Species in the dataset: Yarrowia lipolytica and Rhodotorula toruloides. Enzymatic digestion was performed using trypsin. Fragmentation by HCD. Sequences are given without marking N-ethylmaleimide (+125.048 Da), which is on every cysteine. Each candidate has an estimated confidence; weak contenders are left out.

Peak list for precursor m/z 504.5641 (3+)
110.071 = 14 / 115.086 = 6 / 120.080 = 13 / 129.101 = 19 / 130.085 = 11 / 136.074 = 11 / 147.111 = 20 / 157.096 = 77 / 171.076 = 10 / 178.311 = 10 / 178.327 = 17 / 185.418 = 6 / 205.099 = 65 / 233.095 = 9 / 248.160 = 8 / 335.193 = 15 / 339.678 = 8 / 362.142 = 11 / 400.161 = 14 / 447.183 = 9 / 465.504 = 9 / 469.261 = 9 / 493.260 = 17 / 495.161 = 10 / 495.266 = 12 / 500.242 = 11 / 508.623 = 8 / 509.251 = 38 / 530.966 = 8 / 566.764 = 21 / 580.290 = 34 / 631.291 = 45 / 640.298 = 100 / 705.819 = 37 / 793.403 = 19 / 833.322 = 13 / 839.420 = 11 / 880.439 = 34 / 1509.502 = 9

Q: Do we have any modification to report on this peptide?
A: No modifications to list.

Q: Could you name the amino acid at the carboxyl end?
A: Residue: lysine (K).

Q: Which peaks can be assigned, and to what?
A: 147.111 = y1; 248.160 = y2; 335.193 = y3; 493.260 = y5; 580.290 = y6; 793.403 = y8; 880.439 = y9; 509.251 = y10(2+); 566.764 = y11(2+); 640.298 = y12(2+); 705.819 = y13(2+); 233.095 = b2; 833.322 = b7; 129.101 = y1-H2O; 130.085 = y1-NH3; 500.242 = y10-H2O(2+); 631.291 = y12-H2O(2+); 205.099 = a2; 400.161 = internal FDH; 110.071 = imm H; 120.080 = imm F

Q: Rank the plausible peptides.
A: TMFDHSNVSSASTK
P(correct): 0.99

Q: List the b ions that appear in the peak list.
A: b2 and b7.